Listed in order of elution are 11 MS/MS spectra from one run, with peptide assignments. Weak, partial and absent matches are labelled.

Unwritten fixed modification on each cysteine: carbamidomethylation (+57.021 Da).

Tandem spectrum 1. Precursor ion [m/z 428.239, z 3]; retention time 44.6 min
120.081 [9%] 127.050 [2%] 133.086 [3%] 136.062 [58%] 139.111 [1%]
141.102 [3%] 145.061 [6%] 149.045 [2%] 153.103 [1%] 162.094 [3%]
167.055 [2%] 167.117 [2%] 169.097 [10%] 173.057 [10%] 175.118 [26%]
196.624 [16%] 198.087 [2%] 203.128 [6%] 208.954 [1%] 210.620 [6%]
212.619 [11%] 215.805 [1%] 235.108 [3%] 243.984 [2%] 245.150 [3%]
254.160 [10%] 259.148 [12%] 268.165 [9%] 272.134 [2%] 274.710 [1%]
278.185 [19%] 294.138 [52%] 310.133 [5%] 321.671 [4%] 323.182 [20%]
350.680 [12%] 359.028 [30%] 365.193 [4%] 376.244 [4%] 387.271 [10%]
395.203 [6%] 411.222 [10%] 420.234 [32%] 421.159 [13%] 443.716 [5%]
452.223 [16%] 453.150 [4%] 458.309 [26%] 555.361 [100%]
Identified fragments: 175.118 y1 +R, 387.271 y3 +VI, 458.309 y4 +A, 555.361 y5 +P, 278.185 y5++, 254.160 b2 +PR, 421.159 b3 +S[Phospho], 323.182 b3-H3PO4, 162.094 b3-H3PO4++, 420.234 b4-H3PO4, 210.620 b4-H3PO4++, 259.148 b5-H3PO4++, 141.102 internal PA-CO, 169.097 internal PA, 268.165 internal PAV
Best hit: PRS[Phospho]PPLPAVIR
Reliability: 99%
Stretches of unproven order: P1-R2, P4-L6, V9-I10

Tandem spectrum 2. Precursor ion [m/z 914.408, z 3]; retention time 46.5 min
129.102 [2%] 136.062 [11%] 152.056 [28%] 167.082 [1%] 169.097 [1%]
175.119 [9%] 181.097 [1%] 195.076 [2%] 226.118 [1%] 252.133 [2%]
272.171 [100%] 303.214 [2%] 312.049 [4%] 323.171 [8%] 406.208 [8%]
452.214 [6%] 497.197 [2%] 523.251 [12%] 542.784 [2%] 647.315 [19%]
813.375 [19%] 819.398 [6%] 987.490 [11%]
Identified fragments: 175.119 y1 +R, 272.171 y2 +P, 647.315 y5 +PYD, 819.398 y7 +TA, 987.490 y9 +PA, 252.133 b3 +PGP, 323.171 b4 +A, 452.214 b5 +E, 523.251 b6 +A, 169.097 internal PA, 226.118 internal GPA
Best hit: PGPAEAPSPTASPSGDAS[Phospho]PPATAPYDPR
Reliability: 30%
Close rivals: PGPAEAPSPTAS[Phospho]PSGDASPPATAPYDPR - 25%; PGPAEAPS[Phospho]PTASPSGDASPPATAPYDPR - 25%

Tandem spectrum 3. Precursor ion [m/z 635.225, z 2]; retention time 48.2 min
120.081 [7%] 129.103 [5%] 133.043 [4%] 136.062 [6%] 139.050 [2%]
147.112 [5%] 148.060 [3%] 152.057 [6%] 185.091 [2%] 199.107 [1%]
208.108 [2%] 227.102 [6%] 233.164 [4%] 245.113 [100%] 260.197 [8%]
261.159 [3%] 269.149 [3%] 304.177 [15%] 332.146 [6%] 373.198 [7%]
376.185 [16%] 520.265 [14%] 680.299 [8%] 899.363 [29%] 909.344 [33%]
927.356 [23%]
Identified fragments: 148.060 y1 +E, 245.113 y2 +P, 332.146 y3 +S, 304.177 b2 +RF, 227.102 y2-H2O, 373.198 b3-H3PO4, 520.265 b4-H3PO4, 680.299 b5-H3PO4, 927.356 b7-H3PO4, 185.091 internal SP, 120.081 imm F, 133.043 imm C(cam)
Best hit: RFS[Phospho]FCCSPE
Reliability: 99%
Peptide ends: one end was not made by the enzyme; Stretches of unproven order: R1-F2, S3-C6

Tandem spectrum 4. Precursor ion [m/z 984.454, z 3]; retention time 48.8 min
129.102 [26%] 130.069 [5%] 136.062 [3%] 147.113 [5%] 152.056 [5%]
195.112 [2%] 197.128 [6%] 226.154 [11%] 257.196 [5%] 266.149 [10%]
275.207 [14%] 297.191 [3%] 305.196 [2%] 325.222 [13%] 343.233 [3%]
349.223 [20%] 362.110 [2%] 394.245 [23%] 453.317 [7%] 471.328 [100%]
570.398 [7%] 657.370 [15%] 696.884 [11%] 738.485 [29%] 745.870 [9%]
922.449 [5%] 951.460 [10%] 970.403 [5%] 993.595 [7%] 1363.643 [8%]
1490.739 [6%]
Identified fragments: 147.113 y1 +K, 275.207 y2 +K, 471.328 y4 +PV, 570.398 y5 +V, 738.485 y7 +PA, 1490.739 y13, 745.870 y13++, 226.154 b2 +KP, 394.245 b4 +PA, 951.460 b9, 129.102 y1-H2O, 257.196 y2-H2O, 453.317 y4-H2O, 993.595 y9-H3PO4, 696.884 y13-H3PO4++, 305.196 b3-H2O, 657.370 b7-H3PO4, 1363.643 b13-H3PO4, 195.112 internal PP, 197.128 internal PV, 266.149 internal PPA, 325.222 internal PVK, 362.110 internal PPS[Phospho]
Best hit: KPPAPPS[Phospho]PVQSQS[Phospho]PSTNWS[Phospho]PAVPVKK
Reliability: 70%
Close rivals: KPPAPPS[Phospho]PVQS[Phospho]QSPSTNWS[Phospho]PAVPVKK - 10%

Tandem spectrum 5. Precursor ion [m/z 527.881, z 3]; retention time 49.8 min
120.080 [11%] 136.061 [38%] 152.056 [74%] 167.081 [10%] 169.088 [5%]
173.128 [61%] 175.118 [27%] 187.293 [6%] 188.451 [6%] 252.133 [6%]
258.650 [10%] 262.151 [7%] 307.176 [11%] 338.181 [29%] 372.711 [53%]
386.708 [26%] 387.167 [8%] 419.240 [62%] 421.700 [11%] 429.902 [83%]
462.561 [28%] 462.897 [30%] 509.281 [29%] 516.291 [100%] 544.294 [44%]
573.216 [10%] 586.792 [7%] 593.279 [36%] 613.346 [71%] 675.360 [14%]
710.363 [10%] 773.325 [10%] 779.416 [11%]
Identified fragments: 175.118 y1 +R, 419.240 y3 +PF, 516.291 y4 +P, 258.650 y4++, 613.346 y5 +P, 307.176 y5++, 779.416 y7-H3PO4, 120.080 imm F
Best hit: S[Phospho]LSRT[Phospho]PS[Phospho]PPPFR
Reliability: 35%
Close rivals: SLS[Phospho]RT[Phospho]PS[Phospho]PPPFR - 15%; S[Phospho]LS[Phospho]RTPS[Phospho]PPPFR - 15%; S[Phospho]LS[Phospho]RT[Phospho]PSPPPFR - 5%

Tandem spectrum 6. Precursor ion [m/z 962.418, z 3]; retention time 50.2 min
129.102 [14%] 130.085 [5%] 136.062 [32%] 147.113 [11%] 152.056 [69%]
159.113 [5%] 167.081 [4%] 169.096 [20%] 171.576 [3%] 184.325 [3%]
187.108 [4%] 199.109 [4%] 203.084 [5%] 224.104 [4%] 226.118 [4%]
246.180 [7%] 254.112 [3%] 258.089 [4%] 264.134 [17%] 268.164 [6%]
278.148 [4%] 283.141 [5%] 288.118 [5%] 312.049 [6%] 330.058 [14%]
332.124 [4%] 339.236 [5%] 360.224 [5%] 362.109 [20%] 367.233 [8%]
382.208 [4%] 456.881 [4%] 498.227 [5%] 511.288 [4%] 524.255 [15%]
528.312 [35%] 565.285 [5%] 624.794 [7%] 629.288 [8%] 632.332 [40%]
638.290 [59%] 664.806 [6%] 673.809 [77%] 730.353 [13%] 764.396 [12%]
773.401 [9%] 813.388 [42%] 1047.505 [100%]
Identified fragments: 147.113 y1 +K, 246.180 y2 +V, 360.224 y3 +N, 528.312 y5 +PA, 632.332 y12++, 203.084 b2 +MA, 332.124 b3 +E, 129.102 y1-H2O, 130.085 y1-NH3, 511.288 y5-NH3
Best hit: MAES[Phospho]PCSPSGQ[Deamidated]QPPSPPSPDELPANVK
Reliability: 35%
Close rivals: MAES[Phospho]PCSPSGQQ[Deamidated]PPSPPSPDELPANVK - 25%; MAES[Phospho]PCSPSGQQPPSPPSPDELPANVK via the M+1 peak - 10%; MAESPCS[Phospho]PSGQQPPSPPSPDELPANVK via the M+1 peak - 5%

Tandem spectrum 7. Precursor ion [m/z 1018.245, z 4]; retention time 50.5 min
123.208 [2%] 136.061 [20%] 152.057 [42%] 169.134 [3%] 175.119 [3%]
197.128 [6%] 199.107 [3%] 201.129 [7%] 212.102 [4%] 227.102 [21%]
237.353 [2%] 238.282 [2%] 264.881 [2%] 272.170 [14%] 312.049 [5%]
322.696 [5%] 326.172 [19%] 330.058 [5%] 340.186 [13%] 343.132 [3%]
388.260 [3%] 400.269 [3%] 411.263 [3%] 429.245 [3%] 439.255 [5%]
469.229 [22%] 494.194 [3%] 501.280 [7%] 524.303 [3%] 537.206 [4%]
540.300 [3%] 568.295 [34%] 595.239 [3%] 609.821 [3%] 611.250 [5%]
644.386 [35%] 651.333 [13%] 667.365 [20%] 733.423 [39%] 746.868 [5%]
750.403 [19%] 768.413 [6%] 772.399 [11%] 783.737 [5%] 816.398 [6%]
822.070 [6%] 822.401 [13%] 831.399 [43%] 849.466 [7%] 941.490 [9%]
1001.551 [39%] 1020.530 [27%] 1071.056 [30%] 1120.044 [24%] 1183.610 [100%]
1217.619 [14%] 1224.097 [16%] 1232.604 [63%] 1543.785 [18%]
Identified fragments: 175.119 y1 +R, 272.170 y2 +P, 400.269 y3 +K, 644.386 y5 +PF, 322.696 y5++, 429.245 y7++ +NV, 1001.551 y9 +GS, 501.280 y9++, 1217.619 y11 +TN[Deamidated], 1120.044 y20++, 1232.604 y22++ +PQ, 822.070 y22+++, 197.128 b2 +VP, 326.172 b3 +E, 439.255 b4 +I, 568.295 b5 +E, 667.365 b6 +V, 768.413 b7 +T, 1224.097 b23++, 941.490 y17-H3PO4++, 1020.530 y19-H3PO4++, 1071.056 y20-H3PO4++, 1183.610 y22-H3PO4++, 750.403 b7-H2O, 849.466 b8-H2O, 169.134 a2, 540.300 a5, 199.107 internal TP, 212.102 internal PN, 227.102 internal PE, 340.186 internal PEI, 469.229 internal PEIE, 822.401 y22+++ M+1
Best hit: VPEIEVTVEGPNNNNPQTSAVRTPT[Phospho]QTN[Deamidated]GSNVPFKPR
Reliability: 90%
Stretches of unproven order: V1-P2, V8-N15, P16-Q17, T18-T23, P24-Q26, T27-N28, G29-S30, N31-V32, P33-F34

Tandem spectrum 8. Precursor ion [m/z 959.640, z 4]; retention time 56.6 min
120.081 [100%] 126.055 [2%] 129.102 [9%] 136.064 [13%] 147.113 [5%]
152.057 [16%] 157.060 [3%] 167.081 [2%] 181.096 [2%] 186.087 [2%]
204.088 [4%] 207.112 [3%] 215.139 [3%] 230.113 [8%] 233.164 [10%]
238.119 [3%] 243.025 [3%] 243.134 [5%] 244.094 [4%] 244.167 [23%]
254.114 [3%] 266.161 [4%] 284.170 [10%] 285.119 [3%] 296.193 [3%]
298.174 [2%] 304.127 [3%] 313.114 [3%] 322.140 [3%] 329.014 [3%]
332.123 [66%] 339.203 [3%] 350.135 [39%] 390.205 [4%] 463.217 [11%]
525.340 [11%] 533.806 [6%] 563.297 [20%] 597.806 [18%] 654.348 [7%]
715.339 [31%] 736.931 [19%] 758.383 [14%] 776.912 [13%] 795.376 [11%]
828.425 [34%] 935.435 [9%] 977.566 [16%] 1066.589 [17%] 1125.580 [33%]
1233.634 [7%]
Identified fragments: 147.113 y1 +K, 284.170 y2 +H, 207.112 y3++ +E, 715.339 y6 +SNT, 828.425 y7 +L, 1125.580 y10 +PSI, 563.297 y10++, 350.135 b3 +DSF, 463.217 b4 +I, 129.102 y1-H2O, 266.161 y2-H2O, 597.806 y11-H3PO4++, 654.348 y12-H3PO4++, 935.435 y17-H3PO4++, 332.123 b3-H2O, 322.140 a3, 215.139 internal IE-CO, 243.134 internal IE, 244.094 internal EN, 298.174 internal PSI, 390.205 internal FIE, 120.081 imm F
Best hit: DSFIENS[Phospho]SSNCTSGSSKPNSPS[Phospho]IS[Phospho]PSILSNTEHK
Reliability: 30%
Close rivals: DSFIENSS[Phospho]SNCTSGSSKPNSPS[Phospho]IS[Phospho]PSILSNTEHK - 25%; DSFIENS[Phospho]S[Phospho]SNCTSGSSKPNSPSIS[Phospho]PSILSNTEHK - 25%

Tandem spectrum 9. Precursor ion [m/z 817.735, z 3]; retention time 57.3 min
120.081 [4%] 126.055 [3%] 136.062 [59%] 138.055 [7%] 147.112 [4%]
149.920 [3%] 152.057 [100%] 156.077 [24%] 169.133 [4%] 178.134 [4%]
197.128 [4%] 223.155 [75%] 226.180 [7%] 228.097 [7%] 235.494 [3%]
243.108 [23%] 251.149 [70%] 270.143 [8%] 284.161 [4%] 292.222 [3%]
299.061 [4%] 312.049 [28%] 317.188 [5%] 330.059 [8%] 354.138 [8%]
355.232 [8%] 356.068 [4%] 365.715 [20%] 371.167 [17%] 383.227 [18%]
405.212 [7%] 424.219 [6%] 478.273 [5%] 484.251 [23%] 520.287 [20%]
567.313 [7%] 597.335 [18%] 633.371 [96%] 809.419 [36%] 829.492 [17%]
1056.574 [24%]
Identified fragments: 156.077 y1 +H, 243.108 y2 +S, 371.167 y3 +Q, 484.251 y4 +L, 597.335 y5 +L, 809.419 y7 +PD, 405.212 y7++, 251.149 b2 +HI, 520.287 b5 +PTA, 633.371 b6 +L, 317.188 b6++, 365.715 b7++ +P, 829.492 b8 +V, 354.138 y3-NH3, 478.273 b10-H2O++, 1056.574 b11-H2O, 223.155 a2, 169.133 internal PV-CO, 197.128 internal PV, 270.143 internal PTA, 284.161 internal PVS, 355.232 internal LLQ, 383.227 internal IPTA, 567.313 internal PDLLQ
Best hit: HIPTALPVSGTLS[Phospho]SSNPDLLQSH
Reliability: 35%
Close rivals: HIPTALPVSGTLSS[Phospho]SNPDLLQSH - 30%; HIPTALPVSGTLSSS[Phospho]NPDLLQSH - 15%; HIPTALPVS[Phospho]GTLSSSNPDLLQSH - 10%

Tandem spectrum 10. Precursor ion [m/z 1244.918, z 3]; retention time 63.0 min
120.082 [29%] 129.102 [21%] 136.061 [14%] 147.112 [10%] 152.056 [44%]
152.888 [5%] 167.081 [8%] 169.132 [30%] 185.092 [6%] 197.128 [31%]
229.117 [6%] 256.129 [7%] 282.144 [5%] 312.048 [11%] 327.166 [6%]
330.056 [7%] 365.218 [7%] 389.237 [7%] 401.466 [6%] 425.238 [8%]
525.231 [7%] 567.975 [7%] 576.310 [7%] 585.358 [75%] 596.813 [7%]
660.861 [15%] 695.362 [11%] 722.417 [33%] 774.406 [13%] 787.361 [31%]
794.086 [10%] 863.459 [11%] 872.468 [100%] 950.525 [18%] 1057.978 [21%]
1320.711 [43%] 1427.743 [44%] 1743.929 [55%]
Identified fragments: 147.112 y1 +K, 389.237 y3 +LE, 585.358 y5 +PV, 722.417 y6 +H, 950.525 y8 +EV, 1320.711 y12, 660.861 y12++, 129.102 y1-H2O, 695.362 y13-H3PO4++, 774.406 y15-H3PO4++, 1743.929 y17-H3PO4, 872.468 y17-H3PO4++, 167.081 internal PS-H2O, 169.132 internal VP-CO, 185.092 internal PS, 197.128 internal VP, 229.117 internal VE, 120.082 imm F
Best hit: GAGFNQNNGAGSENFGLGVVPVSAS[Phospho]PSSVEVHPVLEK via the M+1 peak
Reliability: 70%
Close rivals: GAGFNQNNGAGSENFGLGVVPVS[Phospho]ASPSSVEVHPVLEK via the M+1 peak - 20%

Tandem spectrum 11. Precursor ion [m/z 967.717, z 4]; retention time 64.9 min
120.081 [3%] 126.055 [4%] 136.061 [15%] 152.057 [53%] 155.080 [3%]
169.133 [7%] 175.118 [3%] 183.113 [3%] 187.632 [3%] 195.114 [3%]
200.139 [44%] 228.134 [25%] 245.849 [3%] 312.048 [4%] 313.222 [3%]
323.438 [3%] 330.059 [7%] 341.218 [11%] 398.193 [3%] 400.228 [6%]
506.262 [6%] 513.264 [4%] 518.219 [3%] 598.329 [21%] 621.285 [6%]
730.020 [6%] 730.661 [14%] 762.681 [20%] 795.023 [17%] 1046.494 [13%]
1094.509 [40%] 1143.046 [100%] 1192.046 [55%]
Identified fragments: 175.118 y1 +R, 400.228 y3 +PQ, 598.329 y5 +PT, 762.681 y20+++, 1192.046 y21++ +P, 795.023 y21+++, 228.134 b2 +NI, 341.218 b3 +I, 513.264 b5 +GD, 1094.509 y20-H3PO4++, 1143.046 y21-H3PO4++, 200.139 a2, 313.222 a3, 195.114 internal PP, 506.262 internal PPPVD, 621.285 internal PPPVDD
Best hit: NIIGDISTSTVSTPVPPPVDDTWLQSASSHS[Phospho]PTPQR
Reliability: 35%
Close rivals: NIIGDISTSTVSTPVPPPVDDTWLQSASS[Phospho]HSPTPQR - 10%; NIIGDISTSTVSTPVPPPVDDTWLQSAS[Phospho]SHSPTPQR - 5%; NIIGDISTSTVSTPVPPPVDDTWLQS[Phospho]ASSHSPTPQR - 5%

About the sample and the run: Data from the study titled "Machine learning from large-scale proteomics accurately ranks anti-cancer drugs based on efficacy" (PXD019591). Sample: Homo sapiens. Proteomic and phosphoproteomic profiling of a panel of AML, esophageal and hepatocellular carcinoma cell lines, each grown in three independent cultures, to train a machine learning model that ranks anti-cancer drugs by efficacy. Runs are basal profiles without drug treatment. Sample conditions: material: cancer cell line. Protease used: trypsin. Data were collected on Q Exactive Plus.